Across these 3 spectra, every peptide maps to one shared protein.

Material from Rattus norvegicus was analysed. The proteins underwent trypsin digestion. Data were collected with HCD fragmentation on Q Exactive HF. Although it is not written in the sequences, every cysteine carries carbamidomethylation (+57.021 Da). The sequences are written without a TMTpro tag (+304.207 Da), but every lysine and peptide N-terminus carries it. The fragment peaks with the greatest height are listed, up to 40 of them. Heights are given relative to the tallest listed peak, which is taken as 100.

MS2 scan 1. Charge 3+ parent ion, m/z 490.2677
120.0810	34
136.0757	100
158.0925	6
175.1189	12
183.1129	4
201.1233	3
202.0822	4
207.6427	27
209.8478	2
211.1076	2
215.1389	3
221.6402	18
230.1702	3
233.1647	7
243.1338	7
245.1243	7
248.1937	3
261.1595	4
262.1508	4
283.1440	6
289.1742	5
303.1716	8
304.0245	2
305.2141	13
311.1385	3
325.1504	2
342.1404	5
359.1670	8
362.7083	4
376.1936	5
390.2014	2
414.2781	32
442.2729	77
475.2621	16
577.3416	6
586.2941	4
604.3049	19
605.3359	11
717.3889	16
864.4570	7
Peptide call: HYFIEVNSR [0.99]
Assignments: y1 = 175.1189, y2 = 262.1508, y3 = 376.1936, y4 = 475.2621, y5 = 604.3049, y6 = 717.3889, y7 = 864.4570, b1 = 442.2729, b1^2 = 221.6402, b2 = 605.3359, b2^2 = 303.1716, y1-NH3 = 158.0925, y2-NH3 = 245.1243, y3-NH3 = 359.1670, y5-H2O = 586.2941, a1 = 414.2781, a2 = 577.3416, internal-NS = 202.0822, internal-IE-CO = 215.1389, internal-FI-CO = 233.1647, internal-IE = 243.1338, internal-FI = 261.1595, internal-YF-CO = 283.1440, internal-YF = 311.1385, internal-FIE = 390.2014, F immonium = 120.0810, Y immonium = 136.0757, tag ion = 305.2141

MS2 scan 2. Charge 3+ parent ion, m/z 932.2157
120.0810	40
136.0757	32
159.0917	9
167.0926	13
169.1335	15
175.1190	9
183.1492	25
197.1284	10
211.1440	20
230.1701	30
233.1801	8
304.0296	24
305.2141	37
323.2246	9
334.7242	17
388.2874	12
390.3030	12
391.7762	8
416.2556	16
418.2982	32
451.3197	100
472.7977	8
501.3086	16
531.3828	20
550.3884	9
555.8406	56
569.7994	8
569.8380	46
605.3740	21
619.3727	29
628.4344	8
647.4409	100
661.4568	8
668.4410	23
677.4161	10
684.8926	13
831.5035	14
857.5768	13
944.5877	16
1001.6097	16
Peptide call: LLHYLGHVMVNGPTTPIPVK [0.99]
Assignments: y1 = 451.3197, y2 = 550.3884, y3 = 647.4409, y5 = 857.5768, b1 = 418.2982, b2 = 531.3828, b3 = 668.4410, b3^2 = 334.7242, b4 = 831.5035, b4^2 = 416.2556, b5 = 944.5877, b5^2 = 472.7977, b6 = 1001.6097, b6^2 = 501.3086, b7^2 = 569.8380, b8^2 = 619.3727, b9^2 = 684.8926, a1 = 390.3030, internal-PV-CO = 169.1335, internal-PI-CO = 183.1492, internal-PV = 197.1284, internal-PI = 211.1440, Y immonium = 136.0757, tag ion = 305.2141

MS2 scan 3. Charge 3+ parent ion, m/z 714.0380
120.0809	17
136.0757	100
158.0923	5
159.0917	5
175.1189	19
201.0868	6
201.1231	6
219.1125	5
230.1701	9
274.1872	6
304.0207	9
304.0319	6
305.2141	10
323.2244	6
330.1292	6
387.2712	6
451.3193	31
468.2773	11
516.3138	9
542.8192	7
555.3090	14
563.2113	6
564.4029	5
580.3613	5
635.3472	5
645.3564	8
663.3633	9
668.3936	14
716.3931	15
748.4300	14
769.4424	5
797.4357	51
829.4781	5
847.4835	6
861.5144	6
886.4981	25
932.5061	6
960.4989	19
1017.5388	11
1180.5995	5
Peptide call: YSLEYYMGLAEELVR [0.99]
Assignments: y1 = 175.1189, y2 = 274.1872, y3 = 387.2712, y4 = 516.3138, y5 = 645.3564, y6 = 716.3931, y7 = 829.4781, y8 = 886.4981, y9 = 1017.5388, y10 = 1180.5995, b1 = 468.2773, b2 = 555.3090, b3 = 668.3936, b4 = 797.4357, b5 = 960.4989, y1-NH3 = 158.0923, a4 = 769.4424, a5 = 932.5061, internal-AE = 201.0868, internal-SL = 201.1231, internal-AEE = 330.1292, Y immonium = 136.0757, tag ion = 305.2141

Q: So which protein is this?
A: Pyruvate carboxylase, mitochondrial (Pc, P52873).

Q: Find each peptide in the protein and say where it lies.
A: HYFIEVNSR (320-328), LLHYLGHVMVNGPTTPIPVK (500-519), YSLEYYMGLAEELVR (718-732).

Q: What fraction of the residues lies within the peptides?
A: 4% of the sequence (44 out of 1178 residues).